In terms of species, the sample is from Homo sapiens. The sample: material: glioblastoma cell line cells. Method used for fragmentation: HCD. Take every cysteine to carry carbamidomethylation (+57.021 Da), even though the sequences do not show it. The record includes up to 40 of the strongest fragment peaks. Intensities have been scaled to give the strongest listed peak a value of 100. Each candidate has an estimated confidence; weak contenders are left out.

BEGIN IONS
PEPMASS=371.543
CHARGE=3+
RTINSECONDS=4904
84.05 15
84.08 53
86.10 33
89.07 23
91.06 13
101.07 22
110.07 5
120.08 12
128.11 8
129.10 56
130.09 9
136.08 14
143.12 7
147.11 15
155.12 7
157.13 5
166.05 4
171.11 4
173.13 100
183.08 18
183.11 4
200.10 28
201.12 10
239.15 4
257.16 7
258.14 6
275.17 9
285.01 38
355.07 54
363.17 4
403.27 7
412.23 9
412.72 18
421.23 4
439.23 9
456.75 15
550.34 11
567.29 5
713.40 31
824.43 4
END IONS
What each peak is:
  147.11 y1 +K
  275.17 y2 +Q
  403.27 y3 +K
  550.34 y4 +F
  713.40 y5 +Y
  421.23 y6^2 +Q
  456.75 y7^2 +A
  201.12 b2 +TV
  129.10 y1-18
  130.09 y1-17
  257.16 y2-18
  258.14 y2-17
  824.43 y6-17
  412.72 y6-17^2
  183.11 b2-18
  173.13 a2
  363.17 int(AQY)
  439.23 int(YFK)
  567.29 int(QYFK)
  84.05 imm. Q-17
  84.08 imm. K-17
  101.07 imm. Q
  120.08 imm. F
  136.08 imm. Y
Possible identities:
1) TVAQYFKQK 99%
Mods: none | Elemental formula: C52H81N13O14 | Matched intensity: 63%